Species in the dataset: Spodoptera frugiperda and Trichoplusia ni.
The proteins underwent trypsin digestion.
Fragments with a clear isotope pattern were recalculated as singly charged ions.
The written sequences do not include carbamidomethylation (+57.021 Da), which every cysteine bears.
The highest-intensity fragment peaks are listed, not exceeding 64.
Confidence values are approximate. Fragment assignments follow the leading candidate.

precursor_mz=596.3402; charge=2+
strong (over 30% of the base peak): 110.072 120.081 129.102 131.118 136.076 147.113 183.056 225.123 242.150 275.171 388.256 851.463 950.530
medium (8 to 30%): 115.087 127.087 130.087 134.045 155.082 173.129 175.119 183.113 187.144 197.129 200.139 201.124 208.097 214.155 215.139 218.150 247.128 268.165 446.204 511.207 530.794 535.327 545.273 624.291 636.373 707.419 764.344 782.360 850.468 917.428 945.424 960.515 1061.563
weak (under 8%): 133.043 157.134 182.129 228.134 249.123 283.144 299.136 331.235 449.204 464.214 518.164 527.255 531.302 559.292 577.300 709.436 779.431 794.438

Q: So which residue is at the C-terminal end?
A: Lysine (K)

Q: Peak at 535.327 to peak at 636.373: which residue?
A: The match is threonine (T): gap 101.046, residue mass 101.048.

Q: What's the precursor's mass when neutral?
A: It comes to 1190.666 Da, via (m/z − 1.00728) × 2.

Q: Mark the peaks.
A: 147.113 [y1+ +K], 218.150 [y2+ +A], 275.171 [y3+ +G], 388.256 [y4+ +I], 535.327 [y5+ +F], 636.373 [y6+ +T], 794.438 [y8+ +SA], 851.463 [y9+ +G], 950.530 [y10+ +V], 242.150 [b2+ +IQ], 129.102 [y1-H2O+], 130.087 [y1-NH3+], 200.139 [y2-H2O+], 201.124 [y2-NH3+], 1061.563 [y11-NH3+], 530.794 [y11-H2O++], 225.123 [b2-NH3+], 214.155 [a2+], 228.134 [int(QV)], 249.123 [int(TF)], 120.081 [imm F]

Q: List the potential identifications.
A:
- IQVGSATFIGAK (confidence 99%)

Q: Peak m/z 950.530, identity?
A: The m/z 950.530 peak is y10+, meaning the last 10 residues (VGSATFIGAK), charge 1+.

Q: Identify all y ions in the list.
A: y1, y2, y3, y4, y5, y6, y8, y9 and y10.

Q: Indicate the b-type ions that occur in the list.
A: b2.

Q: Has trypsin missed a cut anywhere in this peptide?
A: Zero missed sites.